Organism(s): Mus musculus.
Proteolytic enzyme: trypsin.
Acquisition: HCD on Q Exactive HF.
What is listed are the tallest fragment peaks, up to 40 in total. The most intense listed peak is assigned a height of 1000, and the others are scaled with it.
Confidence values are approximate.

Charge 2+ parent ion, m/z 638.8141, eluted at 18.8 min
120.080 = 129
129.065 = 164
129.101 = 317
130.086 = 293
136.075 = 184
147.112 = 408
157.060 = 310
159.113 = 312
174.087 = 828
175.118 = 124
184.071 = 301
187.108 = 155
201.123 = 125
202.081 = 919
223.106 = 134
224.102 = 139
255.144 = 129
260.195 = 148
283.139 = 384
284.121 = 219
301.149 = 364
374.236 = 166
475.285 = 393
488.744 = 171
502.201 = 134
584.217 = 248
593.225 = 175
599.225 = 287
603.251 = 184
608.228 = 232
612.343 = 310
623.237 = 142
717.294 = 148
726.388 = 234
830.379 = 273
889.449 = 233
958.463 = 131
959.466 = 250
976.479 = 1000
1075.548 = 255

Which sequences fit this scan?
NSVSYNHTNIK, 0.99

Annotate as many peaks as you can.
- 976.479: y8
- 202.081: b2
- 174.087: a2
- 147.112: y1
- 475.285: y4
- 283.139: b3-H2O
- 301.149: b3
- 129.101: y1-H2O
- 159.113: SV-CO internal
- 612.343: y5
- 184.071: b2-H2O
- 130.086: y1-NH3
- 1075.548: y9
- 726.388: y6
- 889.449: y7
- 284.121: b3-NH3
- 136.075: immonium Y
- 488.744: y8²⁺
- 374.236: y3
- 187.108: SV internal
- 260.195: y2
- 502.201: SYNH internal
- 958.463: y8-H2O

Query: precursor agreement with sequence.
Calculated m/z 638.8177 implies an error of -5.6 ppm.

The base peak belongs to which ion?
m/z 976.479, ion y8, the last 8 residues (SYNHTNIK), charge 1+.